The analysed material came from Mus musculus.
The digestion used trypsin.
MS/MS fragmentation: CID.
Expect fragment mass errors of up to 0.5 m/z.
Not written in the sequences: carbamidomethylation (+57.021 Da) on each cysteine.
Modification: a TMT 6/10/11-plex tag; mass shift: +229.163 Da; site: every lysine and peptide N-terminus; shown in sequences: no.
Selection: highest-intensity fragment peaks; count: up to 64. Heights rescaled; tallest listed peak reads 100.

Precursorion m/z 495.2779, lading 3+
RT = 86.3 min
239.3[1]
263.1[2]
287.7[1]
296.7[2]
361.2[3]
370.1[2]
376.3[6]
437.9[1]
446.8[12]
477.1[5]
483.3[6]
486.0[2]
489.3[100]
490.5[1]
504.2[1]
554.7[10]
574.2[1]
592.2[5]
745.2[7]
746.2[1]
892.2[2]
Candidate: WTDLFDTK
Confidence: very high
Calculated mass: 1482.8124 Da | Explained intensity: 31% | Backbone bonds with an ion: 4 of 7 | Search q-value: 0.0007 | Precursor neutral mass: 1482.812 Da | Stretches of unproven order: W1-L4
Fragment matches: {"y3++": 296.7, "y4-H2O++": 361.2, "y4++": 370.1, "y1": 376.3, "b5++": 446.8, "y2": 477.1, "b7++": 554.7, "y3": 592.2, "b4": 745.2, "b4 13C": 746.2}